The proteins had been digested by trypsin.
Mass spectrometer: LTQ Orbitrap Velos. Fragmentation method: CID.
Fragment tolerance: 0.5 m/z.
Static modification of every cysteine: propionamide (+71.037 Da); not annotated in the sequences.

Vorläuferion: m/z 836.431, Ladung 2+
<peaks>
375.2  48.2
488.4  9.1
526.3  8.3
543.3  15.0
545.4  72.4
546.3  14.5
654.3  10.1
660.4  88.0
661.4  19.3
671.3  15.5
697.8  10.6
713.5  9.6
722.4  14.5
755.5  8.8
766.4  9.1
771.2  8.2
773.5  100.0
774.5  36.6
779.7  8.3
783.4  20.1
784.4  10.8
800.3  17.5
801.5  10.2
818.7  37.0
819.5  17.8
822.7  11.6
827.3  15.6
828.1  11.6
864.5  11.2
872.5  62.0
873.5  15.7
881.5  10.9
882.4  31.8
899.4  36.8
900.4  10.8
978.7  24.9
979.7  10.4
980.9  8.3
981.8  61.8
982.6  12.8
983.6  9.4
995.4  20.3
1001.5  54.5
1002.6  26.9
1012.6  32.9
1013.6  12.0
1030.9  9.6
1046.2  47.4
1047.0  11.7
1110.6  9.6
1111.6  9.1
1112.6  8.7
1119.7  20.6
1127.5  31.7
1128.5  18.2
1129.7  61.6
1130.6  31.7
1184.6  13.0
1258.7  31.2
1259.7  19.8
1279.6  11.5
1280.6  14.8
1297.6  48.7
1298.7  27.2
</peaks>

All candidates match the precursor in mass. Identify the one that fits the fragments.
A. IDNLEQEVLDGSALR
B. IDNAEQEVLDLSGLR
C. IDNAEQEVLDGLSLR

C; IDNAEQEVLDGLSLR. Matched b and y ions stand at 3 for A, 15 for B and 19 for C.

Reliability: high, 99%
Labelled peaks: 375.2 y3 | 488.4 y4 | 526.3 b5-NH3 | 543.3 b5 | 545.4 y5 | 546.3 y5 isotope | 654.3 b6-NH3 | 660.4 y6 | 661.4 y6 isotope | 671.3 b6 | 722.4 y13^2 | 755.5 y7-H2O | 773.5 y7 | 774.5 y7 isotope | 783.4 b7-NH3 | 784.4 b7-NH3 isotope | 800.3 b7 | 801.5 b7 isotope | 827.3 precursor-H2O^2 | 872.5 y8 | 873.5 y8 isotope | 882.4 b8-NH3 | 899.4 b8 | 900.4 b8 isotope | 995.4 b9-NH3 | 1001.5 y9 | 1002.6 y9 isotope | 1012.6 b9 | 1013.6 b9 isotope | 1110.6 b10-NH3 | 1127.5 b10 | 1128.5 b10 isotope | 1129.7 y10 | 1130.6 y10 isotope | 1184.6 b11 | 1258.7 y11 | 1259.7 y11 isotope | 1279.6 b12-H2O | 1280.6 b12-NH3 | 1297.6 b12 | 1298.7 b12 isotope